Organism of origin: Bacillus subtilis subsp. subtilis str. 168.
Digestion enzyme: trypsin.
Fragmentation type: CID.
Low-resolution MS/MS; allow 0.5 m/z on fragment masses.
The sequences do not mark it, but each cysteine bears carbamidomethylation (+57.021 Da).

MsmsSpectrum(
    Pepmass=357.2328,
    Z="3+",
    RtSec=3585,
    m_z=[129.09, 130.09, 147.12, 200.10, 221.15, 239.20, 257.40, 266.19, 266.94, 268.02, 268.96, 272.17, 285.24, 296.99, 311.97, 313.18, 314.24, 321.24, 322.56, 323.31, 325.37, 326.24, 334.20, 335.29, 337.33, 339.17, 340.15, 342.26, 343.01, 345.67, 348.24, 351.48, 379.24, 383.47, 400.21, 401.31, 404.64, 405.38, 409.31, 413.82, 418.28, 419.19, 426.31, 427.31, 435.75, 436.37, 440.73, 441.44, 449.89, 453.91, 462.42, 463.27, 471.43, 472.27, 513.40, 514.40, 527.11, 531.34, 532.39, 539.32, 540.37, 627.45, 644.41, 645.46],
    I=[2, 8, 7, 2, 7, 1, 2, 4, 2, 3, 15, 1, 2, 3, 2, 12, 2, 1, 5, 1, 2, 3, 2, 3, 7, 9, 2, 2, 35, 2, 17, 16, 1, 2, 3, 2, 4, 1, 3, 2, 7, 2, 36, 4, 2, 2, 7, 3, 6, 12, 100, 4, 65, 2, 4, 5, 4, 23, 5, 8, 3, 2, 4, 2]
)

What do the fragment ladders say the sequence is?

With a charge of 3+, the precursor at m/z 357.2328 amounts to 1068.677 Da as a neutral molecule.

Take water plus a proton (19.018) as the start and read the y series from the C-terminus:
y1 147.12: +128.10 = K/Q
y3 418.28: +271.16 = a gap consistent with D + R
y4 531.34: +113.06 = L/I
y5 644.41: +113.07 = L/I
The gap from the last y ion to the whole peptide (MH+) is 425.27, which corresponds to an unassigned stretch

The b ladder begins at 1.007 (a proton) and is read from the N-terminus:
b 200.10: +199.09 = a gap consistent with A + K/Q
b 313.18: +113.08 = L/I
b 426.31: +113.13 = L/I
b 539.32: +113.01 = L/I

Together the steps give (199.09 Da)LLLL(271.16 Da)(K/Q), with each open stretch written as its mass. I and L are not distinguished.

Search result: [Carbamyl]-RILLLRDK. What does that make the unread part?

199.09 = [Carbamyl]-R (calculated 199.107)
271.16 = RD (calculated 271.128)
The peptide's calculated mass is 1068.677 Da.

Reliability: 0.85
Fragment annotation:
- y1, 147.12
- y3, 418.28
- y4, 531.34
- y4^2+, 266.19
- y5, 644.41
- y7^2+, 435.75
- b1, 200.10
- b2, 313.18
- b3, 426.31
- b4, 539.32
- b7^2+, 462.42
- y1-H2O, 129.09
- y1-NH3, 130.09
- y3-H2O, 400.21
- p-H2O^3+, 351.48
- y3 isotope, 419.19
- b3 isotope, 427.31
- y4 isotope, 532.39
- b4 isotope, 540.37
- y5 isotope, 645.46